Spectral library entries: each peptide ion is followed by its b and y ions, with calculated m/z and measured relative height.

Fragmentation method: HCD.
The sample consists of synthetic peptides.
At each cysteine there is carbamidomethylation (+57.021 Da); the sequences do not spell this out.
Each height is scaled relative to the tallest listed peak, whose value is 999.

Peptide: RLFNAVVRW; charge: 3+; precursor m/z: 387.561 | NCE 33
205.097	120	y1
209.134	20	b3++
266.156	20	b4++
270.192	310	b2
361.198	150	y2
417.261	549	b3
460.267	999	y3
531.304	619	b4
559.335	370	y4
602.341	350	b5
630.372	90	y5

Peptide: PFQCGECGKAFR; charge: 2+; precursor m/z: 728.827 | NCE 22
175.119	181	y1
245.128	213	b2
322.187	106	y2
373.187	425	b3
393.224	266	y3
521.319	53	y4
533.218	170	b4
578.341	106	y5
590.239	42	b5
606.766	999	y10++
680.300	553	y11++
719.282	223	b6
738.372	234	y6
867.414	53	y7
879.312	42	b7
924.436	361	y8
1064.429	170	b9
1084.466	436	y9
1135.466	64	b10
1212.525	276	y10
1282.534	106	b11

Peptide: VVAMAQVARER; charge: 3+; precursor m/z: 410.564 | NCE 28
175.119	40	y1
199.144	70	b2
415.236	40	y7++
480.756	100	y8++
516.274	999	y9++
565.809	230	y10++
600.317	10	b6
829.464	10	y7

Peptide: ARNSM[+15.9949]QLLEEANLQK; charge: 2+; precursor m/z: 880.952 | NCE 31
147.113	679	y1
275.171	839	y2
342.188	120	b3
388.255	599	y3
409.203	120	b7++
465.745	160	b8++
502.298	480	y4
530.266	360	b9++
573.336	559	y5
576.256	120	b5
594.788	679	b10++
630.306	559	b11++
687.328	639	b12++
702.378	440	y6
704.314	160	b6
743.870	999	b13++
807.899	160	b14++
817.398	719	b7
831.421	599	y7
930.483	999	b8
944.505	160	y8
1057.589	160	y9
1059.525	799	b9
1188.568	679	b10
1259.605	599	b11
1373.648	919	b12
1486.732	719	b13
1614.790	160	b14

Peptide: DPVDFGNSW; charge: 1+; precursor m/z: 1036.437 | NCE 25
205.097	40	y1
213.087	80	b2
292.129	90	y2
312.155	410	b3
406.172	260	y3
427.182	939	b4
463.194	80	y4
574.251	999	b5
610.262	410	y5
631.272	599	b6
725.289	280	y6
745.315	519	b7
824.357	40	y7
832.347	649	b8
921.410	60	y8

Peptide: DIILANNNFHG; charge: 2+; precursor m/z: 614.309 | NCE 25
213.098	50	y2
229.118	799	b2
342.202	819	b3
360.167	40	y3
387.170	30	y7++
443.712	120	y8++
455.286	230	b4
474.210	50	y4
500.254	470	y9++
526.324	100	b5
588.253	100	y5
640.366	10	b6
702.295	450	y6
773.333	999	y7
886.417	919	y8
999.501	270	y9

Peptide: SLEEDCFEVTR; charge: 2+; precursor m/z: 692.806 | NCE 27
175.119	130	y1
201.123	999	b2
276.167	440	y2
330.166	310	b3
375.235	360	y3
406.192	50	y6++
459.209	90	b4
463.705	50	y7++
504.278	380	y4
528.227	30	y8++
574.235	50	b5
592.748	100	y9++
649.290	40	y10++
651.346	370	y5
734.266	20	b6
811.377	340	y6
881.335	10	b7
926.404	559	y7
1010.377	20	b8
1055.446	659	y8
1184.489	729	y9

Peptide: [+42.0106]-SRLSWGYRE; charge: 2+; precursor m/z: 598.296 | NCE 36
148.060	50	y1
286.151	210	b2
304.162	40	y2
399.235	30	b3
467.225	20	y3
486.267	60	b4
524.246	130	y4
524.770	170	b8++
533.775	999	y8++
672.346	40	b5
710.326	80	y5
729.368	130	b6
797.358	160	y6
892.431	60	b7
910.442	110	y7

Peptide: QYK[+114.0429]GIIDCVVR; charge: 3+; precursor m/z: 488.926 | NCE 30
175.119	110	y1
267.147	50	y4++
274.187	140	y2
292.129	20	b2
324.660	30	y5++
352.690	10	b5++
373.256	200	y3
381.202	30	y6++
533.286	480	y4
587.324	30	y9++
591.289	20	b4
648.313	999	y5
704.373	80	b5
761.397	260	y6
874.482	20	y7
931.503	40	y8

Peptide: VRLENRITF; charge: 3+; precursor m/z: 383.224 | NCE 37
166.086	539	y1
256.177	222	b2
267.134	95	y2
369.261	79	b3
384.727	999	b6++
441.269	63	b7++
498.303	190	b4
524.799	16	y8++
536.319	32	y4
612.346	159	b5
650.362	63	y5

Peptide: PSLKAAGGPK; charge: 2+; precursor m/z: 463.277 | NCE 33
147.113	220	y1
185.092	450	b2
244.166	190	y2
298.176	90	b3
301.187	100	y3
314.692	160	y7++
341.698	60	b8++
358.208	190	y4
371.235	110	y8++
414.751	629	y9++
426.271	50	b4
429.246	280	y5
500.283	999	y6
568.345	30	b6
628.378	969	y7
682.388	180	b8
741.462	669	y8
828.494	979	y9

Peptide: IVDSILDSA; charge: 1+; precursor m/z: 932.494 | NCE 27
177.087	30	y2
213.160	40	b2
328.187	160	b3
405.198	80	y4
415.219	470	b4
518.282	70	y5
528.303	999	b5
605.314	80	y6
641.387	420	b6
720.341	60	y7
756.414	639	b7
843.446	360	b8

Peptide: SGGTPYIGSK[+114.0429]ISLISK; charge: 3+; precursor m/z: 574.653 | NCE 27
145.061	150	b2
147.113	30	y1
202.082	80	b3
234.145	110	y2
303.130	140	b4
347.229	40	y3
451.787	40	y7++
460.313	30	y4
495.303	30	y8++
523.814	90	y9++
547.345	150	y5
563.246	30	b6
580.356	70	y10++
660.429	120	y6
661.888	40	y11++
676.330	10	b7
710.414	999	y12++
760.938	100	y13++
789.448	110	y14++
817.959	90	y15++
902.567	20	y7
989.599	30	y8
1046.620	200	y9
1159.704	90	y10
1322.768	20	y11